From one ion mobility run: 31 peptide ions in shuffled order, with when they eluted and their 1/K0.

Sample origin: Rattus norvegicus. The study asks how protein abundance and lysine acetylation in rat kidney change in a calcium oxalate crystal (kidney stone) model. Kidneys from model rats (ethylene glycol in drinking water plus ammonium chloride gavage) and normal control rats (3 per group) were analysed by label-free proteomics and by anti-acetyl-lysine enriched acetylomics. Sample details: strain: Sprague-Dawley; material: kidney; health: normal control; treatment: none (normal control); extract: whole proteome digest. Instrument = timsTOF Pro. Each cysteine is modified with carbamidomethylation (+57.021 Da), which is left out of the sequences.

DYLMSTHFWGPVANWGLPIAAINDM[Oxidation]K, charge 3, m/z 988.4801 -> 1/K0 1.037, RT 82.2 min
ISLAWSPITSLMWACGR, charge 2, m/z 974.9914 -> 1/K0 1.176, RT 83.2 min
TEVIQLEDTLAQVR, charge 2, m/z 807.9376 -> 1/K0 1.096, RT 68.1 min
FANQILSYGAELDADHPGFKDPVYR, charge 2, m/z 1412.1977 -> 1/K0 1.361, RT 66.9 min
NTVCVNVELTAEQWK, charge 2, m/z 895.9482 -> 1/K0 1.129, RT 59.7 min
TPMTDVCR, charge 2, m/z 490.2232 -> 1/K0 0.859, RT 13.5 min
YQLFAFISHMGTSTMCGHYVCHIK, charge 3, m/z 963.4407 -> 1/K0 1.151, RT 71.3 min
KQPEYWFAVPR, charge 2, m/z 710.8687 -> 1/K0 1.014, RT 52.2 min
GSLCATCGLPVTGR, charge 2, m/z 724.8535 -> 1/K0 1.024, RT 37.5 min
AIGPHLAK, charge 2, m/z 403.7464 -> 1/K0 0.801, RT 11.5 min
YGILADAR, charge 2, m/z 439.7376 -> 1/K0 0.819, RT 29.7 min
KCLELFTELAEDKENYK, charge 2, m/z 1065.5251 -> 1/K0 1.226, RT 53.1 min
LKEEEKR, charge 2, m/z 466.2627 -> 1/K0 0.830, RT 4.1 min
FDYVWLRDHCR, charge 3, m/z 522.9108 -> 1/K0 0.792, RT 41.1 min
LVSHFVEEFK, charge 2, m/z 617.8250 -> 1/K0 0.976, RT 38.7 min
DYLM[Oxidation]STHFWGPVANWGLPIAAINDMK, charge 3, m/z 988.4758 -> 1/K0 1.042, RT 82.4 min
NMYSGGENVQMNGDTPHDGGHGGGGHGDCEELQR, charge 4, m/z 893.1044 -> 1/K0 1.075, RT 21.3 min
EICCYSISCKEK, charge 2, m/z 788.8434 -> 1/K0 1.060, RT 17.8 min
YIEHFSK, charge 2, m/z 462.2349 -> 1/K0 0.835, RT 11.1 min
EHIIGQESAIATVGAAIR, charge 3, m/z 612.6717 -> 1/K0 0.934, RT 53.3 min
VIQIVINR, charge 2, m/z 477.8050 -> 1/K0 0.844, RT 42.0 min
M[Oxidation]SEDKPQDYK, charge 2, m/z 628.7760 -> 1/K0 0.954, RT 6.8 min
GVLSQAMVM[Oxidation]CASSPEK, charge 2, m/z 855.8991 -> 1/K0 1.109, RT 38.9 min
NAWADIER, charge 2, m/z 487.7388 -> 1/K0 0.876, RT 31.4 min
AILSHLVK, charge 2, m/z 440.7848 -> 1/K0 0.855, RT 26.2 min
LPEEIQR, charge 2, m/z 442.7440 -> 1/K0 0.822, RT 17.2 min
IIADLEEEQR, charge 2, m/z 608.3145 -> 1/K0 0.942, RT 28.9 min
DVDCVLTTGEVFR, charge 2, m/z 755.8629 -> 1/K0 1.042, RT 62.1 min
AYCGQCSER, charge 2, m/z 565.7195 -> 1/K0 0.874, RT 6.7 min
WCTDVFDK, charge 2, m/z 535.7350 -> 1/K0 0.884, RT 43.2 min
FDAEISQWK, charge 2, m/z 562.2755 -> 1/K0 0.903, RT 44.1 min